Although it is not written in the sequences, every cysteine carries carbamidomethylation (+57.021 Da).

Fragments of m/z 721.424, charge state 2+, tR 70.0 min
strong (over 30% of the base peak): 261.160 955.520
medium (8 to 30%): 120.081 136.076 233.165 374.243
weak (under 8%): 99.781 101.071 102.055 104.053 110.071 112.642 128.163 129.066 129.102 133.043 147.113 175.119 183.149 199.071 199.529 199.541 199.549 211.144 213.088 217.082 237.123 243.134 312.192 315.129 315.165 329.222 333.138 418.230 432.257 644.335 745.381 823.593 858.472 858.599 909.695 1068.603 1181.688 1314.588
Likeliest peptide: IFLLPITPDSVAR
Reliability: near certain, 99%
Other contenders: none
Mods: none; Elemental formula: C68H112N16O18; Monoisotopic mass: 1440.8341 Da; Explained intensity: 79%; Source protein: Carbamoyl phosphate synthase arginine-specific large chain (A0A3Q0KU51); Location: 691-703; Neutral mass: 1440.833 Da
What each peak is: 120.08 (imm(F)); 175.12 (y1); 183.15 (int LP-CO); 211.14 (int LP); 213.09 (int PD); 233.17 (a2); 261.16 (b2); 312.19 (int PIT); 374.24 (b3); 432.26 (y4); 644.34 (y6); 745.38 (y7); 858.47 (y8); 955.52 (y9); 1068.60 (y10); 1181.69 (y11)

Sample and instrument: Sampled organism(s): Schistosoma mansoni. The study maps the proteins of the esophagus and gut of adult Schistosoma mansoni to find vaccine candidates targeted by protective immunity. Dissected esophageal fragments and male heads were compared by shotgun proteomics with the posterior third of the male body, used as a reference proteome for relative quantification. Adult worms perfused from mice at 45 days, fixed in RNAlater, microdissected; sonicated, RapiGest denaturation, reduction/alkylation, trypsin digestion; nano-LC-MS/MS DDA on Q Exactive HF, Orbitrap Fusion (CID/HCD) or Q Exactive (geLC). Digested with trypsin.